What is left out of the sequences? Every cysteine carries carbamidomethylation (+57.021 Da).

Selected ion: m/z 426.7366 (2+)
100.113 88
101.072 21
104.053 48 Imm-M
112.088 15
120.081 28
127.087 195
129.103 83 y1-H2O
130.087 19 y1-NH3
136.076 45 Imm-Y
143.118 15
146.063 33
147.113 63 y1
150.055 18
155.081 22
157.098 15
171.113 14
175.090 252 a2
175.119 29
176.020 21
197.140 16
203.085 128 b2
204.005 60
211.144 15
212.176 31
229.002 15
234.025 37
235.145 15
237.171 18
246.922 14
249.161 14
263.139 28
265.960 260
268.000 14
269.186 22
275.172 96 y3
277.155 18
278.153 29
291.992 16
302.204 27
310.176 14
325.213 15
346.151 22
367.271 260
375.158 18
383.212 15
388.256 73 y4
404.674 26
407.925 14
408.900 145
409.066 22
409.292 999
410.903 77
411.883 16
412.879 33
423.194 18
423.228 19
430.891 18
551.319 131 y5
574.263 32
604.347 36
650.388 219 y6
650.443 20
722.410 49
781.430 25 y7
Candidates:
1. AMVYLGAK (99%)
PTMs: none; Monoisotopic mass: 851.4575 Da; Precursor error: +1.3 ppm; Explained intensity: 28%; Protein match: Ovalbumin (SERPINB14, P01012); Protein's organism: Gallus gallus; Measured neutral mass: 851.459 Da; Cleavage: one end was not made by the enzyme

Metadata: The sample is from Homo sapiens. Recorded for this sample: strain: NB4; material: cells; extract: neutravidin pulldown of biotinylated proteins; method: BioID, label-free DDA, Q Exactive HF-X. Proteolytic enzyme: trypsin. Ions fragmented via HCD.